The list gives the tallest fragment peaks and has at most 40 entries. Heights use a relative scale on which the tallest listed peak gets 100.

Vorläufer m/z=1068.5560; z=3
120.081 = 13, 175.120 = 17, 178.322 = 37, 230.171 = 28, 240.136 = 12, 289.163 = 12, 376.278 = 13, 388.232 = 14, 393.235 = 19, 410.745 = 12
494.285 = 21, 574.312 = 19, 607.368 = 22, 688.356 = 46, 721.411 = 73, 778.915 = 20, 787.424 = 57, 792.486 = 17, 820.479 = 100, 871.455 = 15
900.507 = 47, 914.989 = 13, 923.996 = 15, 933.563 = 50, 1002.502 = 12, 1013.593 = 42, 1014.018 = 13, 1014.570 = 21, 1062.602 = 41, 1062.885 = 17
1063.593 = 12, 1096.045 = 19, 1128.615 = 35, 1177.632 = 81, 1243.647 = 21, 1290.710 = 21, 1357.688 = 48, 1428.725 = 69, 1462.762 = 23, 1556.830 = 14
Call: YTLNVLEDLGDGQK[+229.1629]ANDDIIVNWVNR (confidence 0.90)
Modified residues: a TMT 6/10/11-plex tag on K14
Formula: C138[13C]4H224N37[15N]O46
Monoisotopic mass: 3202.6461 Da
Precursor mass error: +0.0 ppm
Explained intensity: 44%
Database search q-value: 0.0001
From protein: Plastin-3 (PLS3, P13797)
Protein's organism: Homo sapiens
Assignments:
m/z 175.120: y1
m/z 230.171: whole tag
m/z 289.163: y2
m/z 388.232: y3
m/z 574.312: y4
m/z 688.356: y5
m/z 787.424: y6
m/z 900.507: y7
m/z 914.989: b15-18(2+)
m/z 923.996: b15(2+)
m/z 1013.593: y8
m/z 1062.885: p-17(3+)
m/z 1096.045: b18(2+)
m/z 1128.615: y9
m/z 1243.647: y10
m/z 1357.688: y11
m/z 1428.725: y12

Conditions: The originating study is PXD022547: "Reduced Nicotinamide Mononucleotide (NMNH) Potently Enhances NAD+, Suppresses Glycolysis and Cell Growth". The material is from Homo sapiens. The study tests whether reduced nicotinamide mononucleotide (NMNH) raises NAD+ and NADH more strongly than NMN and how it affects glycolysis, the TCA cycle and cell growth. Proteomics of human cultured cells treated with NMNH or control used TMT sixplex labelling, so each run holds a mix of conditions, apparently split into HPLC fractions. Recorded for this sample: material: cultured cells. The protease here was trypsin. Mass spectrometer Orbitrap Fusion Lumos, fragmentation HCD.